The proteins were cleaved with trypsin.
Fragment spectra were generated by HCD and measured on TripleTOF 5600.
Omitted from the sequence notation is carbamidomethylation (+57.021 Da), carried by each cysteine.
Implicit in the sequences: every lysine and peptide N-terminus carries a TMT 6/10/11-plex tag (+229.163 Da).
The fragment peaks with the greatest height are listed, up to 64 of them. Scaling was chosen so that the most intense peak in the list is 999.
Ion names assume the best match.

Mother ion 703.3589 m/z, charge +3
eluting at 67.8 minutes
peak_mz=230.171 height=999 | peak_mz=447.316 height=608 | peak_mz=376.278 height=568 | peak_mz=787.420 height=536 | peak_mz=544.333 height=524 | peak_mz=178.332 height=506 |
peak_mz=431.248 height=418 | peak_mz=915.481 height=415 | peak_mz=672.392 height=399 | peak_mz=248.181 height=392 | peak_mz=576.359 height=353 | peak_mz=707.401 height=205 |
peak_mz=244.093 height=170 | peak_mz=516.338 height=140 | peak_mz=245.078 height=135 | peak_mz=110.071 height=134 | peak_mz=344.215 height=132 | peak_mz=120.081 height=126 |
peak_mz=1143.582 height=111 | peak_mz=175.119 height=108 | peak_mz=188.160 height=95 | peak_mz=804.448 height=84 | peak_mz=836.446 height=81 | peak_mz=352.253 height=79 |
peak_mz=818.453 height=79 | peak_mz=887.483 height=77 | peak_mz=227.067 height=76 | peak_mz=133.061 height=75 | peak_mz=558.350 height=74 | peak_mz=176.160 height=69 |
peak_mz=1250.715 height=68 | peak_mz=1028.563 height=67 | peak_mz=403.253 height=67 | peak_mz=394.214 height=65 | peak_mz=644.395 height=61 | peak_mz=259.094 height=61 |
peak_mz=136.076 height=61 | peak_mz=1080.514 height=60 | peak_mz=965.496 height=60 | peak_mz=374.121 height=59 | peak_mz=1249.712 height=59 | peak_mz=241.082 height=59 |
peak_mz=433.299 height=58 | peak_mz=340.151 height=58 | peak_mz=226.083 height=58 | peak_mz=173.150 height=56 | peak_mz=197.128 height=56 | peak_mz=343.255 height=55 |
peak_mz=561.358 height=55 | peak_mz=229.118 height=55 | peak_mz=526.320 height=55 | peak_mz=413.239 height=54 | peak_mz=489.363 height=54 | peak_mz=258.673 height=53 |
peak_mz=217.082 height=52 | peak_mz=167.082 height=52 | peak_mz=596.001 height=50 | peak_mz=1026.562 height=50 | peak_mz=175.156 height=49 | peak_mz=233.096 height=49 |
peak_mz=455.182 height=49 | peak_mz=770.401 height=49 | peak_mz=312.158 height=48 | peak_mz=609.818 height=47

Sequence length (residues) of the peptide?
Length: 14 residues.

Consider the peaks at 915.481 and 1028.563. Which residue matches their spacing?
Delta = 113.082; match: leucine or isoleucine (L/I) (residue mass 113.084).

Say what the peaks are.
ion	m/z
intact tag	230.171
y2	447.316
y1	376.278
b5	787.420
b3	544.333
b2	431.248
b6	915.481
b4	672.392
y3	576.359
y4	707.401
int. QD	244.093
a3	516.338
int. DE	245.078
b1	344.215
b8	1143.582
y5	836.446
a6	887.483
int. DE-H2O	227.067
y3-H2O	558.350
b7	1028.563
a2	403.253
a4	644.395
int. EE	259.094
y7	1080.514
y6	965.496
int. DEE	374.121
int. EE-H2O	241.082
int. LD	229.118
b3-H2O	526.320
b2-H2O	413.239
int. DE-CO	217.082
b5-NH3	770.401

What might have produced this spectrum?
NSLQDQLDEEMEAK
Estimated confidence: firm

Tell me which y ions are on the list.
y1, y2, y3, y4, y5, y6 and y7.

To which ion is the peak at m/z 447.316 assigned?
The signal at m/z 447.316 corresponds to y2, namely the last 2 residues (AK), charge 1+.

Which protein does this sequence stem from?
Myosin-11 (MYH11, P35749), residues 1346 to 1359.

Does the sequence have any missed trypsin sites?
No.